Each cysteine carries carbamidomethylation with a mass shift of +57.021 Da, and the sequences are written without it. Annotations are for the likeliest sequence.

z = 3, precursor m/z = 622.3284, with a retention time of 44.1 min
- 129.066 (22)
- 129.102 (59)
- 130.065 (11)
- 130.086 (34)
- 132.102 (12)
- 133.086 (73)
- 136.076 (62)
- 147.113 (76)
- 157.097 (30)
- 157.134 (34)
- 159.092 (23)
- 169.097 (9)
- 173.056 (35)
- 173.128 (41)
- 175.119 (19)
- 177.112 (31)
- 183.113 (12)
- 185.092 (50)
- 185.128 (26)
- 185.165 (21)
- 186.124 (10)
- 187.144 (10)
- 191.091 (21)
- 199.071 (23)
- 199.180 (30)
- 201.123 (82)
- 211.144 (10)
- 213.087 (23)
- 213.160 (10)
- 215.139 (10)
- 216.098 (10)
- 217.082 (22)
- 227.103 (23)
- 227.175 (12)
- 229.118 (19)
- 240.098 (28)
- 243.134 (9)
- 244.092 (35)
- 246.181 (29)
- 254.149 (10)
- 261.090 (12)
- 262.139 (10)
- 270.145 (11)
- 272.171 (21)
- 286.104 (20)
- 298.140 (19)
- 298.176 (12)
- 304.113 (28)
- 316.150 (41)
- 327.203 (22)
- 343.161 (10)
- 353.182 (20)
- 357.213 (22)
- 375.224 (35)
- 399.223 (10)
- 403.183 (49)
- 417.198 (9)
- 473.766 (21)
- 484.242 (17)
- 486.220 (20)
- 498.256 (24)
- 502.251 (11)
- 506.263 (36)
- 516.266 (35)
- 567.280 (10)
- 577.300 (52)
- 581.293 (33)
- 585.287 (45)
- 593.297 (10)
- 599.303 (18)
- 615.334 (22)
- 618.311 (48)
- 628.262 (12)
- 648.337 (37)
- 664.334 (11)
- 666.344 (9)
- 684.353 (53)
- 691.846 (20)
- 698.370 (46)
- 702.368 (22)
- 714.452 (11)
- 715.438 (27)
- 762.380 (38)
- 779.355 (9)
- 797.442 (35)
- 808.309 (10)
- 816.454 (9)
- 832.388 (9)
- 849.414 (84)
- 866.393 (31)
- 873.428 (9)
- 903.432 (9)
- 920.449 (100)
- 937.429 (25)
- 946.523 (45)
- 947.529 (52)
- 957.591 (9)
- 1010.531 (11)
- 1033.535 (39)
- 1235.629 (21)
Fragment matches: 129.10 [y1-H2O] | 130.09 [y1-NH3] | 147.11 [y1] | 173.13 [a2] | 183.11 [b2-H2O] | 201.12 [b2] | 246.18 [y2] | 270.15 [b3-H2O] | 286.10 [SSE-H2O internal] | 298.14 [SEV-H2O internal] | 304.11 [SSE internal] | 316.15 [SEV internal] | 357.21 [y3-H2O] | 375.22 [y3] | 403.18 [SSEV internal] | 417.20 [b4] | 498.26 [b5-H2O] | 516.27 [b5] | 593.30 [y5] | 615.33 [b6] | 664.33 [y6] | 666.34 [y13-H2O 2+] | 684.35 [b7-H2O] | 702.37 [b7] | 779.36 [y7] | 797.44 [b8-H2O] | 866.39 [y8] | 873.43 [y9-CH4SO] | 937.43 [y9]
Top candidate: ISSEVVSIIASN[+0.9840]AAM[+15.9949]EVK (very strong, 98%)
Molecular formula: C79H137N19O30S
Precursor error: +7.2 ppm
Explained intensity: 33%
Bond coverage: 13 of 17
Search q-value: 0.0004
Protein match: Alkaline-shock protein (Cst_c07880, L7VM21)
Position in protein: 30-47
Measured neutral mass: 1863.963 Da

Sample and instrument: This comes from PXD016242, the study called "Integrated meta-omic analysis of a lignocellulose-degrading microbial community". Protein cleavage by trypsin. Measured on Q Exactive (HCD).